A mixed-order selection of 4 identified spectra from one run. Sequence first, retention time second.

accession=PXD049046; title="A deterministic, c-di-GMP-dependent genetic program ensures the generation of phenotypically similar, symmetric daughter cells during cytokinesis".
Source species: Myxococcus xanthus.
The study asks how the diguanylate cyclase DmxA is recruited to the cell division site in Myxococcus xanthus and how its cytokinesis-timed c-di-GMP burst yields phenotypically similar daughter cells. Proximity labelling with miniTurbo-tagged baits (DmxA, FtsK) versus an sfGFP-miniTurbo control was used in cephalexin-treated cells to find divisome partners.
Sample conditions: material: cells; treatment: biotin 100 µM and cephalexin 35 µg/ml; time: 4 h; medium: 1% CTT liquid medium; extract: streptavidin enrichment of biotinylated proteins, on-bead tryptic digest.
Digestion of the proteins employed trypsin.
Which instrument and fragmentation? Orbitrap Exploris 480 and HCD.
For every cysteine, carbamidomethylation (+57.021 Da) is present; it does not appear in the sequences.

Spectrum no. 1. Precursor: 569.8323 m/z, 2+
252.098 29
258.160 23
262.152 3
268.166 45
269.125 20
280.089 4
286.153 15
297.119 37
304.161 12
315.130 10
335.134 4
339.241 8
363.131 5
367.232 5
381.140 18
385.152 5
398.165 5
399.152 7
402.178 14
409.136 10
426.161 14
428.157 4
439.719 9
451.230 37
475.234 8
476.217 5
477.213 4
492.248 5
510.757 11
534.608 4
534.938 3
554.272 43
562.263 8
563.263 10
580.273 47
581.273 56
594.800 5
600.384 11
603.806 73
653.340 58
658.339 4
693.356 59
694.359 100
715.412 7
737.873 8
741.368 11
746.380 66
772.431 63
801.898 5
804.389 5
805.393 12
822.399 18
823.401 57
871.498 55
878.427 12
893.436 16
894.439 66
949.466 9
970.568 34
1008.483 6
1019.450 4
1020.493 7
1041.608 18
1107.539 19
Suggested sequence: PAVVGDQVVVR
Confidence in the match: almost certain
Competing matches: -
Fragment annotation: y5 600.38 | y6 715.41 | y7 772.43 | y8 871.50 | y9 970.57 | y10 1041.61 | b3 268.17 | b4 367.23 | a4 339.24
Recorded at 16.6 min

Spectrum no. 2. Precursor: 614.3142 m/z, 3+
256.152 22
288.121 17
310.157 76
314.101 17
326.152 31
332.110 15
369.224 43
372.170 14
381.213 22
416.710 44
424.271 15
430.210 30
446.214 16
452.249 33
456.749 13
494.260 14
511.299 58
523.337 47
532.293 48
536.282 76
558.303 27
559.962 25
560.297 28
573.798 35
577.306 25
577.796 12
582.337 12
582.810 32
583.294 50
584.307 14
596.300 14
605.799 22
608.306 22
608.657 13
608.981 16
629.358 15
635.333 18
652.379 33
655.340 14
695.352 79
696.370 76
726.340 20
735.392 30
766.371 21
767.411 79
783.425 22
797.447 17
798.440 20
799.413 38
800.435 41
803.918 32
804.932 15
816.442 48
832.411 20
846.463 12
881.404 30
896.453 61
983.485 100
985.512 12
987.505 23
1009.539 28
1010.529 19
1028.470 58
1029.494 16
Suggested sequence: YAHK[Biotin]VAIHYYPPR
Confidence in the match: highly likely
Competing matches: -
Fragment annotation: y3 369.22 | y4 532.29 | y5 695.35 | y6 832.41 | y6^2 416.71 | y9^2 558.30 | y10^2 735.39 | y11^2 803.92 | y11^3 536.28 | y12^3 559.96 | b3 372.17 | b4 726.34 | b6 896.45 | b7 1009.54 | b8^2 573.80 | b9^2 655.34 | precursor-18^3 608.31 | y12^3+i 560.30
Recorded at 21.4 min

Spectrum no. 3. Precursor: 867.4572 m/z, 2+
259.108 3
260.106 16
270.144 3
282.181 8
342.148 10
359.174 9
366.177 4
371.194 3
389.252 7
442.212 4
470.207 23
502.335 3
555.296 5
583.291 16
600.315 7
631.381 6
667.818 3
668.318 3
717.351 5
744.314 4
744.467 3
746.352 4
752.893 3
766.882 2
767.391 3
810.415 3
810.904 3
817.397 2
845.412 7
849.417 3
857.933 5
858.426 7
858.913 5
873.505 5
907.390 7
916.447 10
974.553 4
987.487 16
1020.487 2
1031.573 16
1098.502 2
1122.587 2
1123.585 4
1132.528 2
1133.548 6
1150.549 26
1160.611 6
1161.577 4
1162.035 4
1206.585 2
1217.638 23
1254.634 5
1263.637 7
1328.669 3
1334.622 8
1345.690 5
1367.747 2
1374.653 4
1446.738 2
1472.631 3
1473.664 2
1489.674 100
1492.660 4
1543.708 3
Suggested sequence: LSSTQGEGTEIEITLR
Confidence in the match: highly likely
Competing matches: -
Fragment annotation: y3 389.25 | y4 502.34 | y5 631.38 | y6 744.47 | y7 873.51 | y8 974.55 | y9 1031.57 | y10 1160.61 | y11 1217.64 | y12 1345.69 | y13 1446.74 | y14^2 767.39 | y15^2 810.90 | y11-18^2 600.32 | y12-17 1328.67 | b3-18 270.14 | b4-18 371.19
Recorded at 23.4 min

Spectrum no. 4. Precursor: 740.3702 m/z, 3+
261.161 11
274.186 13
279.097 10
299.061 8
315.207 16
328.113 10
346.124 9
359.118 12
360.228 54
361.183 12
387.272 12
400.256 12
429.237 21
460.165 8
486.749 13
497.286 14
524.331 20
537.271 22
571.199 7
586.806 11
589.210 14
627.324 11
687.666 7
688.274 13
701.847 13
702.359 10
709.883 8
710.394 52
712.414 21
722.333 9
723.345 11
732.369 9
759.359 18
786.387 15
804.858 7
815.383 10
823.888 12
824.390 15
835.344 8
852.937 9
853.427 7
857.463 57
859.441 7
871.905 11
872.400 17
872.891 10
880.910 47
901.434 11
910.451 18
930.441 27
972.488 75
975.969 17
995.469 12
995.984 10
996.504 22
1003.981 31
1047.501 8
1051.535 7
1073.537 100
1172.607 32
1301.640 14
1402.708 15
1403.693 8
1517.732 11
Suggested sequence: VLFVNEDTEVTN[Deamidated]FGEHLVR
Confidence in the match: almost certain
Competing matches: -
Fragment annotation: y2 274.19 | y3 387.27 | y4 524.33 | y6 710.39 | y7 857.46 | y7^2 429.24 | y8 972.49 | y8^2 486.75 | y9 1073.54 | y9^2 537.27 | y10 1172.61 | y10^2 586.81 | y11 1301.64 | y12 1402.71 | y12^2 701.85 | y13 1517.73 | y13^2 759.36 | y14^2 823.89 | y15^2 880.91 | y16^2 930.44 | y17^2 1003.98 | b3 360.23 | b9 1047.50 | y14-17^2 815.38 | y15-18^2 871.91 | y15-17^2 872.40 | y17-17^2 995.47 | b8-17 901.43 | internal-LF 261.16 | internal-EDT-18 328.11 | internal-EDT 346.12 | internal-NED 359.12 | internal-NEDT 460.17 | y14^2+i 824.39
Recorded at 28.7 min